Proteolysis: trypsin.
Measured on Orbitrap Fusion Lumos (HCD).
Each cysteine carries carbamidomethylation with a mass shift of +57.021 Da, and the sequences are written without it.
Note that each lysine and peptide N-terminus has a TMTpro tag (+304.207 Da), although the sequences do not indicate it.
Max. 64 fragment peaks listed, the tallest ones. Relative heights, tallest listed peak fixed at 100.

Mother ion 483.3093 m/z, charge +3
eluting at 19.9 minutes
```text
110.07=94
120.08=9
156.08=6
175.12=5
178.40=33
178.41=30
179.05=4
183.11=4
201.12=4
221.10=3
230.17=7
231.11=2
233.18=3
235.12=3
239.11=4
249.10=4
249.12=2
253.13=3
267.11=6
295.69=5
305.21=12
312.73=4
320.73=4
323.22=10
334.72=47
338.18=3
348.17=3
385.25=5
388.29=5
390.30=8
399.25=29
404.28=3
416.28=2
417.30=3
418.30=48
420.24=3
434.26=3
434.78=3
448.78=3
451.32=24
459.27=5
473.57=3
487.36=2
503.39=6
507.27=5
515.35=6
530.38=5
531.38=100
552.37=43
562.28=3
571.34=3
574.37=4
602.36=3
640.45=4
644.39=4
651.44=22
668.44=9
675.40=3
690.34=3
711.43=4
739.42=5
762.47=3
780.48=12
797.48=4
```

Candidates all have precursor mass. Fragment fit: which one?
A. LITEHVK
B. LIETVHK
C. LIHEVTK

C (LIHEVTK).

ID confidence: 99%
Interpreted peaks: H immonium 110.07 | int(VT-H2O) 183.11 | int(VT) 201.12 | int(HE-CO) 239.11 | int(HE-H2O) 249.10 | int(HE) 267.11 | tag ion 305.21 | b3²⁺ 334.72 | a1 390.30 | b4²⁺ 399.25 | b1 418.30 | b5²⁺ 448.78 | y1 451.32 | y5²⁺ 459.27 | a2 503.39 | b2 531.38 | y2 552.37 | a3 640.45 | y3 651.44 | b3 668.44 | y4-H2O 762.47 | y4 780.48 | b4 797.48